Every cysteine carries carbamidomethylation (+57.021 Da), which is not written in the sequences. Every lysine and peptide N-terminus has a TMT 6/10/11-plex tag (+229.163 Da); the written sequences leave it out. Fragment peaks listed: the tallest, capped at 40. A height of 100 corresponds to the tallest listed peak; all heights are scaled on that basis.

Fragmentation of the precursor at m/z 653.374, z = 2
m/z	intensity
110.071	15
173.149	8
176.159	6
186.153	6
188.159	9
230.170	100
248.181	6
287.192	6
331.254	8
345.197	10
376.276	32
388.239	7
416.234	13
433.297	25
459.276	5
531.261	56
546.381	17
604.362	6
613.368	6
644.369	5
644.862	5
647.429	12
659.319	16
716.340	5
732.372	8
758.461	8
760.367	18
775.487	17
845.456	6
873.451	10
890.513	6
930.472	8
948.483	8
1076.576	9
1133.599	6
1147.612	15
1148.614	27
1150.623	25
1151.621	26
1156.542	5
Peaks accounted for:
y1 376.276
y2 433.297
y3 546.381
y4 647.429
y5 775.487
y6 890.513
b1 287.192
b2 416.234
b3 531.261
b4 659.319
b5 760.367
b6 873.451
b7 930.472
y5-NH3 758.461
a2 388.239
a5 732.372
a6 845.456
prec-H2O++ 644.369
prec-NH3++ 644.862
whole tag 230.170
Candidates:
- GEDQTLGK: near certain, 99%
Mods: only the fixed ones
Calculated monoisotopic mass: 1304.7342 Da
Explained intensity: 64%
Bond coverage: 7 of 7
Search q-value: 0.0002
From protein: Erythrocyte binding antigen-175 (PF3D7_0731500, Q8IBE8)
Taxon: Plasmodium falciparum

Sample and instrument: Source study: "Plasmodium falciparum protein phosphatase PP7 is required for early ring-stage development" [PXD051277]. Species sampled: Plasmodium falciparum 3D7. Recorded for this sample: strain: 3D7 DiCre PP7-HA:loxP; material: schizonts (saponin-lysed parasite pellet); medium: RPMI 1640 with Albumax II in human erythrocytes; extract: SMOAC phosphopeptide enrichment, basic reversed-phase fractionation; tmt channels: vehicle (DMSO) vs rapamycin-induced PP7 disruption, 5 each; fraction: fraction 4. Cleavage enzyme: trypsin. Acquired on Orbitrap Eclipse with HCD.